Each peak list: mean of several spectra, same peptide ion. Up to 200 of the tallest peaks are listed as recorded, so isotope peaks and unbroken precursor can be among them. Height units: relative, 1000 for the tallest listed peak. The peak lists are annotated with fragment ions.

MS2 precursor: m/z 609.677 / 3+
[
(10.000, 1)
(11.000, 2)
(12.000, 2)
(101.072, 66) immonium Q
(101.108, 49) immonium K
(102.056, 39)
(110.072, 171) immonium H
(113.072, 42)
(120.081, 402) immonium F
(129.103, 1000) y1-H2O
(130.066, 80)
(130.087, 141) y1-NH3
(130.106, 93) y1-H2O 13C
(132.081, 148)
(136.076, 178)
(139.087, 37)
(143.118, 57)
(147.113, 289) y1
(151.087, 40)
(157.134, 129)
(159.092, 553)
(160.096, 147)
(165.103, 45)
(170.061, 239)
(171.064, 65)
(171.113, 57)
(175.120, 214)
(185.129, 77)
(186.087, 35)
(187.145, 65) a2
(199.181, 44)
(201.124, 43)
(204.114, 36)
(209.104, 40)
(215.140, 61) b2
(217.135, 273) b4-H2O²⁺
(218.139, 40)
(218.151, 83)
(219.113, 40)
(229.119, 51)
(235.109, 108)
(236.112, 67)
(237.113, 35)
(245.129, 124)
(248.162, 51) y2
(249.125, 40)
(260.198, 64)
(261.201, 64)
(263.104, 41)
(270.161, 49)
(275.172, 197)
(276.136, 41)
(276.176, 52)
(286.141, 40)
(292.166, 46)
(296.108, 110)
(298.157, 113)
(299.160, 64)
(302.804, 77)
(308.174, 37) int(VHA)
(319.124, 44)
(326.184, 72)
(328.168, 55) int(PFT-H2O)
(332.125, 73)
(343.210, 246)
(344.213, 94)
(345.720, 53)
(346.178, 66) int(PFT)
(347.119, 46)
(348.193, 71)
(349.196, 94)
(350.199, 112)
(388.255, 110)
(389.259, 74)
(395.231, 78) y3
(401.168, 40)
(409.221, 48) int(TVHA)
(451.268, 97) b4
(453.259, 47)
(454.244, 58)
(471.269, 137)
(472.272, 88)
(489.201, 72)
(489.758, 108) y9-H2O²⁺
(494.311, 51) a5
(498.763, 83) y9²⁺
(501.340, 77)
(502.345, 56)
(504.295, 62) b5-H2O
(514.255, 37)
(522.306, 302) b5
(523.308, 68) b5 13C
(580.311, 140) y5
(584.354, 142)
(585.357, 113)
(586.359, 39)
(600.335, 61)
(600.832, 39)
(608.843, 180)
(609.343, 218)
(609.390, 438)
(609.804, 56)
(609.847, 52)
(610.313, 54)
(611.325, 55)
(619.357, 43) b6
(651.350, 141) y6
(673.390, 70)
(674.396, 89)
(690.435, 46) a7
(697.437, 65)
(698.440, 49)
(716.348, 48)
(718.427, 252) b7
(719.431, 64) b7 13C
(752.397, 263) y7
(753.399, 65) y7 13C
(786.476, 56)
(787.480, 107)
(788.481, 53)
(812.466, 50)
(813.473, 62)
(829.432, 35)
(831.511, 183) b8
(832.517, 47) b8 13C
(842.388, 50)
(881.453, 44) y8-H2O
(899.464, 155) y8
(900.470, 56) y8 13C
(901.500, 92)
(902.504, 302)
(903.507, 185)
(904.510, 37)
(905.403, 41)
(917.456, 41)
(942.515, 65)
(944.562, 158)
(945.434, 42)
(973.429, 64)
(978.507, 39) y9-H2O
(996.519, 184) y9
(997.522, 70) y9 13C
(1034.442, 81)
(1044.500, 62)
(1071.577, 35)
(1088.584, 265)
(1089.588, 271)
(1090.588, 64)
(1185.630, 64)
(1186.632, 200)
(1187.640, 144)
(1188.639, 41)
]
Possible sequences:
  LTVHAPVLPFTAGQFTK [99%]
Mods: none; Calculated mass: 1826.0091 Da; Source protein: Flavodoxin/ferredoxin--NADP reductase (fpr, P28861); Residues: 22-38; Order not fixed by the main ion series: L1-T2, V3-H4, G13-Q14

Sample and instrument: The sample originates from Escherichia coli. The fragmentation method was HCD.